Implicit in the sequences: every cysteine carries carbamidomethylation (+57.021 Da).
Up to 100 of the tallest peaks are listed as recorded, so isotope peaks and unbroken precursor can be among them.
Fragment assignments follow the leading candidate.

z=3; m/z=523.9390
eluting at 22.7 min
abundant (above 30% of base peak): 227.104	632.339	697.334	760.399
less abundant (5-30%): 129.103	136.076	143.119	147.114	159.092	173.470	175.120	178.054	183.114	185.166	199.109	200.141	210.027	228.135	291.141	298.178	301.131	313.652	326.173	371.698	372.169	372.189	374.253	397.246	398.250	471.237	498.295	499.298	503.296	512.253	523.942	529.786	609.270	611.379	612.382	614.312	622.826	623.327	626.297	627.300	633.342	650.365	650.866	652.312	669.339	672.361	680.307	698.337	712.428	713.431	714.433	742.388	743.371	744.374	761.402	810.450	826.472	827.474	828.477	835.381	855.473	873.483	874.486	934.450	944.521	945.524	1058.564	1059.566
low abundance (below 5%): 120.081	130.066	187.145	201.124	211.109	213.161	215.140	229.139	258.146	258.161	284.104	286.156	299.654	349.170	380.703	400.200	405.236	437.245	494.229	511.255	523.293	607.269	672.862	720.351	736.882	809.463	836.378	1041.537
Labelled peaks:
* 175.12 = y1
* 374.25 = y3
* 503.30 = y4
* 632.34 = y5
* 760.40 = y6
* 380.70 = y6^2
* 873.48 = y7
* 437.25 = y7^2
* 944.52 = y8
* 1058.56 = y9
* 529.79 = y9^2
* 622.83 = y10^2
* 672.36 = y11^2
* 736.88 = y12^2
* 227.10 = b2
* 326.17 = b3
* 512.25 = b4
* 626.30 = b5
* 697.33 = b6
* 742.39 = y6-H2O
* 743.37 = y6-NH3
* 371.70 = y6-H2O^2
* 372.19 = y6-NH3^2
* 855.47 = y7-H2O
* 1041.54 = y9-NH3
* 614.31 = y10-NH3^2
* 609.27 = b5-NH3
* 680.31 = b6-NH3
* 199.11 = a2
* 298.18 = a3
* 669.34 = a6
* 523.94 = parent^3
* 200.14 = internal AK
* 258.16 = internal VW-CO
* 286.16 = internal VW
* 301.13 = internal WN
* 372.17 = internal WNA
* 400.20 = internal VWN
* 471.24 = internal VWNA
* 159.09 = immonium W
* 623.33 = y10^2 isotope
* 627.30 = b5 isotope
* 633.34 = y5 isotope
* 672.86 = y11^2 isotope
* 698.34 = b6 isotope
* 744.37 = y6-NH3 isotope
* 761.40 = y6 isotope
* 874.49 = y7 isotope
* 945.52 = y8 isotope
* 1059.57 = y9 isotope
Plausible peptides:
1) PEVWNAIQEEAKR: very high, 99%
Modifications: none | Molecular formula: C69H108N20O22 | Precursor mass error: +0.3 ppm | Cleavages seen: 11 of 12 | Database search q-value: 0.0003 | Protein's organism: Kuenenia stuttgartiensis | Precursor neutral mass: 1568.795 Da | Peptide ends: one end was not made by the enzyme | Order not shown by the fragments: A11-K12

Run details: Sample from Candidatus Kuenenia stuttgartensis. Sample conditions: run type: fraction series; strain: CSTR1; material: cell extract; extract: size exclusion fraction F18 (0.5 mL); fraction: F18. The peptides come from proteins digested with trypsin. MS2 spectra: HCD, acquired on Orbitrap Fusion.